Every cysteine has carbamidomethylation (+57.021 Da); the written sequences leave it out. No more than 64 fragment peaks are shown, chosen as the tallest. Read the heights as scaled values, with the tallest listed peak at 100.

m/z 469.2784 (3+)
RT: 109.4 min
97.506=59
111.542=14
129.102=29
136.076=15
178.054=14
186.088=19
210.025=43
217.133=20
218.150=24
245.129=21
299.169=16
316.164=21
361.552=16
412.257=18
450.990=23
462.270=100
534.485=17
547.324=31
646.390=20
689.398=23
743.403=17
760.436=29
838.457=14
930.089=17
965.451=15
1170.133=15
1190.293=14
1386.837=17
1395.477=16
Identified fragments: 218.150 is y2; 462.270 is y4; 689.398 is y6; 760.436 is y7; 547.324 is b5; 646.390 is b6; 129.102 is y1-H2O; 743.403 is y7-NH3; 299.169 is internal-ANL; 316.164 is internal-PFA; 136.076 is imm Y
Match: YKLAAVANLPFAK
Reliability: 90%
Molecular formula: C68H108N16O16
Order taken from the database: Y1-A5, N8-L9, P10-F11, A12-K13

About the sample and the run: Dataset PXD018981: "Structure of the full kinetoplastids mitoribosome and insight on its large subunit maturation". The study covers Leishmania tarentolae and Trypanosoma cruzi cruzi. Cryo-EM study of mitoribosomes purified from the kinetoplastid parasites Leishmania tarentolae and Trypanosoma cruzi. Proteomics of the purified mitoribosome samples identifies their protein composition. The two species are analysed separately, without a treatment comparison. For digestion, trypsin was used. Instrument of acquisition: Q Exactive.